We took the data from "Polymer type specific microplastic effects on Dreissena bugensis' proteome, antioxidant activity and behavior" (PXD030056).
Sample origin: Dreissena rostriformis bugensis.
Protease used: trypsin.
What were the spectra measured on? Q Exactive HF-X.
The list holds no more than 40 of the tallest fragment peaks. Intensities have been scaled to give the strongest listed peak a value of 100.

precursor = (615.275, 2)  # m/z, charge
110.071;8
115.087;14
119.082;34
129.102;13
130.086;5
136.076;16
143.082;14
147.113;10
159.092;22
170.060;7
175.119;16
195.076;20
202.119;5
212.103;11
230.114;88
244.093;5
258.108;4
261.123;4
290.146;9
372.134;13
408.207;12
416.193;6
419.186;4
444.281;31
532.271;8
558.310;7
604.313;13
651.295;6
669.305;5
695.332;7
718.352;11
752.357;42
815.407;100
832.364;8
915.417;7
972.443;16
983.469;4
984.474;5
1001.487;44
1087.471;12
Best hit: AADGYGYLEDR [firm]
Backbone bonds with an ion: 9 of 10
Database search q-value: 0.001
Cleavage: one end was not made by the enzyme
Matched peaks:
y1 +R	175.119
y2 +D	290.146
y3 +E	419.186
y4 +L	532.271
y5 +Y	695.332
y6 +G	752.357
y7 +Y	915.417
y8 +G	972.443
y9 +D	1087.471
b2 +AA	143.082
b3 +D	258.108
a2	115.087
a3	230.114
int. ADG	244.093
immonium Y	136.076